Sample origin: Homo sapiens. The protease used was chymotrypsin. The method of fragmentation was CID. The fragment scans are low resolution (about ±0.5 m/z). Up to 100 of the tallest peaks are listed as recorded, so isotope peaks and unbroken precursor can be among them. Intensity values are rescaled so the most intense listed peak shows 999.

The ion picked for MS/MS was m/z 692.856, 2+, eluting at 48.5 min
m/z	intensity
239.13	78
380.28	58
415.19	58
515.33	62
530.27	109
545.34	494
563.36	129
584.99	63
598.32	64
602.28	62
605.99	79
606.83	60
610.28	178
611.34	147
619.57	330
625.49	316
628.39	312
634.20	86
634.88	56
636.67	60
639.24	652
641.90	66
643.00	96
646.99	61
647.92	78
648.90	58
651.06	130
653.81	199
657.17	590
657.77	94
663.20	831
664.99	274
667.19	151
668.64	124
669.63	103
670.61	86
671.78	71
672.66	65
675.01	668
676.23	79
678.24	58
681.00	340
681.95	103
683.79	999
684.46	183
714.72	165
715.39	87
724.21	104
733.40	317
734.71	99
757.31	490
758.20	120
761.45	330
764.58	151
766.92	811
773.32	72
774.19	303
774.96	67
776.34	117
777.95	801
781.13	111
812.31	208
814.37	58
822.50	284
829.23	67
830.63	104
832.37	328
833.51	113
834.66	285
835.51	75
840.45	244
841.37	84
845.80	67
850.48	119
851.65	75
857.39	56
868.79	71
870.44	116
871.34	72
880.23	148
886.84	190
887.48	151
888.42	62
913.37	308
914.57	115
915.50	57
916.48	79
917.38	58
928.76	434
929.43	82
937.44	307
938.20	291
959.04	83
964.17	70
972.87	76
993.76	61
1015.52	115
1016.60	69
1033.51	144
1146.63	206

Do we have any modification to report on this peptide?
Yes. The peptide carries the following: carbamidomethylation on C8.

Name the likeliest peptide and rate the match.
HTIYLPDC(+57.02)RPL [0.99]

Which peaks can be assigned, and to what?
  683.79 prec-H2O++
  545.34 y4+
  757.31 y6+
  628.39 b5+
  822.50 b7-H2O+
  840.45 b7+
  1146.63 y9+
  610.28 b5-H2O+
  1033.51 y8+
  758.20 y6+ isotope
  870.44 y7+
  1015.52 y8-H2O+
  841.37 b7+ isotope
  239.13 b2+
  871.34 y7+ isotope
  515.33 b4+